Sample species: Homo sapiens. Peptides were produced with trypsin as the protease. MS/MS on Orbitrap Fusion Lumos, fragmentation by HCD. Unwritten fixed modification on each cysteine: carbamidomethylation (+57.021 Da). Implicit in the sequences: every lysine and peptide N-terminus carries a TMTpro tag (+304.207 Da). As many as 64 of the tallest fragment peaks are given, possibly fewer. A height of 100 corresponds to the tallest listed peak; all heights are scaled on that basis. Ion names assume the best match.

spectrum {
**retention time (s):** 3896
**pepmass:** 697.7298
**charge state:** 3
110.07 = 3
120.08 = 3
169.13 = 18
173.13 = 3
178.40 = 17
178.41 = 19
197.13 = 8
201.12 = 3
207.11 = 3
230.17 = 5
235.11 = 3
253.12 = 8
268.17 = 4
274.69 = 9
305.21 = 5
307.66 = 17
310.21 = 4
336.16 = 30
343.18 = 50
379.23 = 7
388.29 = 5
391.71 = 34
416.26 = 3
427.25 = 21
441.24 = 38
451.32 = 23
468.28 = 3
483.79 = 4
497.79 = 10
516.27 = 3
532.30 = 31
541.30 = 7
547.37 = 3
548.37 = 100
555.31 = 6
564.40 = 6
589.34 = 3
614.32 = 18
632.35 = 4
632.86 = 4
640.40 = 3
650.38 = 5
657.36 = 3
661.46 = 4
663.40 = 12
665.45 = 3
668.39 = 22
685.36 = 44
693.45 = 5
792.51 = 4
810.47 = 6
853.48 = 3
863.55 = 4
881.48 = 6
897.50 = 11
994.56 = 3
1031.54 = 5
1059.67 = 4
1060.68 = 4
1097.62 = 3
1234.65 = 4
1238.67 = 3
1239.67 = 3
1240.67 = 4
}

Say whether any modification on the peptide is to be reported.
No, none.

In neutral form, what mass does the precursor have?
2090.168 Da, calculated as (m/z − 1.00728) × 3.

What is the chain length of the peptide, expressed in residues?
A total of 14 residues.

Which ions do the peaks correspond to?
y1: 451.32
y2: 548.37
y2²⁺: 274.69
y3: 663.40
y4: 810.47
y5: 897.50
y7: 1097.62
b3: 614.32
b3²⁺: 307.66
b4: 685.36
b4²⁺: 343.18
b5²⁺: 391.71
b6: 881.48
b6²⁺: 441.24
b7: 994.56
b7²⁺: 497.79
b8²⁺: 541.30
b8-H2O²⁺: 532.30
b10-H2O²⁺: 632.35
a4: 657.36
a6: 853.48
int(PV-CO): 169.13
int(LS-CO): 173.13
int(PV): 197.13
int(LS): 201.12
int(APV): 268.17
int(PVL): 310.21
immonium H: 110.07
immonium F: 120.08
whole tag: 305.21
b10-H2O²⁺ iso1: 632.86

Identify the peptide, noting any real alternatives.
GHDAPVLSLSFDPK
Estimated probability: 99%

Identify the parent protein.
WD repeat and HMG-box DNA-binding protein 1 (WDHD1, O75717), residues 134 to 147.

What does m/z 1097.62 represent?
The m/z 1097.62 peak is y7, meaning the last 7 residues (SLSFDPK), charge 1+.

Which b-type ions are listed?
b3, b4, b5, b6, b7 and b8.

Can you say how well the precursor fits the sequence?
By calculation the m/z is 697.7292, which means an error of +0.9 ppm.